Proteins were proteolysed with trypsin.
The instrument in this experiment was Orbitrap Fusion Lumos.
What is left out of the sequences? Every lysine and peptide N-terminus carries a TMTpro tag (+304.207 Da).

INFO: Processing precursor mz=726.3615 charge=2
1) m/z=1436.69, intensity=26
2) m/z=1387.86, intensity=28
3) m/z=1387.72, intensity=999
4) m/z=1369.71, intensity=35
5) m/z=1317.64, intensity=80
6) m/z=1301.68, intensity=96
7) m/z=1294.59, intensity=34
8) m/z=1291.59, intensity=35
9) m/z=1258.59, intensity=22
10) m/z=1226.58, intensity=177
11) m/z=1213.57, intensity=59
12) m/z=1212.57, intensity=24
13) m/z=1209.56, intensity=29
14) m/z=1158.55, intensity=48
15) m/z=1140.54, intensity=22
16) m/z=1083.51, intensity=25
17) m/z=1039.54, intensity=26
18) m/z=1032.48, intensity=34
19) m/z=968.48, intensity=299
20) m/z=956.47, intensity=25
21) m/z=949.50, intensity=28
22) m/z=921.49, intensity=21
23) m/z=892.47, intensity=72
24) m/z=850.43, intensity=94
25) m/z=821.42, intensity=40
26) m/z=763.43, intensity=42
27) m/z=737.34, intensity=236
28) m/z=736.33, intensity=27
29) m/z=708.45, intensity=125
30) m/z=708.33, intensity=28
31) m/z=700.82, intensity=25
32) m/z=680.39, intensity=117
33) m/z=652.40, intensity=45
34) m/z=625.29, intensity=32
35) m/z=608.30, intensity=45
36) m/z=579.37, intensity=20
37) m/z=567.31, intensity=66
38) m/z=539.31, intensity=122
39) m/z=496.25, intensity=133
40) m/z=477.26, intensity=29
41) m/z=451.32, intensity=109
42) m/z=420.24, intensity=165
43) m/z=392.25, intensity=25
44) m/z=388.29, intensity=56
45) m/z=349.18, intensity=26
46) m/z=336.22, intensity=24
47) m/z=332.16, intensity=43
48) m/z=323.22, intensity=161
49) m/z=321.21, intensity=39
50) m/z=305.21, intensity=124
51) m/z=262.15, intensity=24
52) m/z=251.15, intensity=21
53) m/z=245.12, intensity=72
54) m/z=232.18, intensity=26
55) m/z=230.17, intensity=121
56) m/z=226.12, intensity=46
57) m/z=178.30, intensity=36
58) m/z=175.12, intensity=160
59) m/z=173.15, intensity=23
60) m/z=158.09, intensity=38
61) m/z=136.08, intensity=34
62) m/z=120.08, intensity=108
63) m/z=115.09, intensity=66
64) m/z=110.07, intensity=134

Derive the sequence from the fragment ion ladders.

From precursor m/z 726.3615 and charge 2+, the neutral mass comes to 1450.708 Da.

y ladder (C-terminus first), start = water + proton (19.018):
y1 175.12: +156.10 = R
y2 262.15: +87.03 = S
y3 349.18: +87.03 = S
y4 496.25: +147.07 = F
y5 625.29: +129.04 = E
y ion 1032.48: +407.19 = an unresolved gap
From the end of the y ladder to the whole peptide (MH+): 419.24 = D with the terminal +304.21

Start at 1.007 (a proton) and follow the b series from the N-terminus:
b1 420.24: +419.23 = D with the terminal +304.21
b2 567.31: +147.07 = F
b3 680.39: +113.08 = L/I
b5 956.47: +276.08 = maybe E + M(+15.99); order not shown

Joining the ladders at b 680.39 and y 625.29: 147.04 = M(+15.99)

For the matched peptide, DFLM[Oxidation]EFSSR, the calculated mass is 1450.709 Da. The mass differences alone cannot distinguish L from I.

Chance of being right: 0.99
Labelled peaks:
imm F 120.08
y1-NH3 158.09
y1 175.12
y2-NH3 245.12
y2 262.15
tag ion 305.21
y3-NH3 332.16
y3 349.18
a1 392.25
b1 420.24
y4 496.25
a2 539.31
b2 567.31
y5 625.29
a3 652.40
b3 680.39
y6-CH4SO 708.33
b4-CH4SO 763.43
y7-CH4SO 821.42
b5-CH4SO 892.47
b5 956.47
y8-CH4SO 968.48
y8 1032.48
b6-CH4SO 1039.54